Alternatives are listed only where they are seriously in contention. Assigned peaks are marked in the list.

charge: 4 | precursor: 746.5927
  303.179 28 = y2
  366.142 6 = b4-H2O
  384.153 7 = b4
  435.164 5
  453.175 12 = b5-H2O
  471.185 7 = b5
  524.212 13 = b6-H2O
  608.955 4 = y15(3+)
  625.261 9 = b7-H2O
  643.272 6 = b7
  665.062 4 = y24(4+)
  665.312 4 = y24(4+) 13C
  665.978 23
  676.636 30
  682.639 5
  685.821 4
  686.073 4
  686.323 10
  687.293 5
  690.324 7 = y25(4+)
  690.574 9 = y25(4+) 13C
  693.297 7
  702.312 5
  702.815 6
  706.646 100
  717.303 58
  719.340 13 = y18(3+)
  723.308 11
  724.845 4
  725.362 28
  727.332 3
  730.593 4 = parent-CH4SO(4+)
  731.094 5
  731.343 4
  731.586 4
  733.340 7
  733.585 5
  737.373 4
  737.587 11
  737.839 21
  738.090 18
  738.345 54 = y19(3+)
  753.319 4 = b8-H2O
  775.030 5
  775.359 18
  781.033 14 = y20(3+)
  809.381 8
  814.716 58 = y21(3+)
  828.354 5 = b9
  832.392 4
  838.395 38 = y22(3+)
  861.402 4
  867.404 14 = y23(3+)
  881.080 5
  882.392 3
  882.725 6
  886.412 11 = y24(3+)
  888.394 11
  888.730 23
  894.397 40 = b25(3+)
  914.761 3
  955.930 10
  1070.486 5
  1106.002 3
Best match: (pyro)-QNTGSATQGPAYHGVNRTDEM(ox)LHTDQR
Posterior probability: 90%
Modifications: cyclisation to pyroglutamate on the N-terminus and oxidation on M21
Theoretical neutral mass: 2982.3275 Da
Mass error: +4.8 ppm
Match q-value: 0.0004
Protein match: AT-rich interactive domain-containing protein 1A (Arid1a, A2BH40)
Protein's organism: Mus musculus
Residues whose order the peaks leave open: Q1-N2, P10-Y12, H13-D25, Q26-R27

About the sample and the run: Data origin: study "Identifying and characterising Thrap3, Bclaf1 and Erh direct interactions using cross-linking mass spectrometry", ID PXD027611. The biological material was derived from Mus musculus. Sample details: strain: mouse embryonic stem cells; material: nuclear extract; treatment: DSSO cross-linking; extract: anti-ARID1A immunoprecipitation, high-pH reversed-phase fractionated. The digesting enzyme was trypsin. Run on Orbitrap Fusion Lumos, fragmented with CID.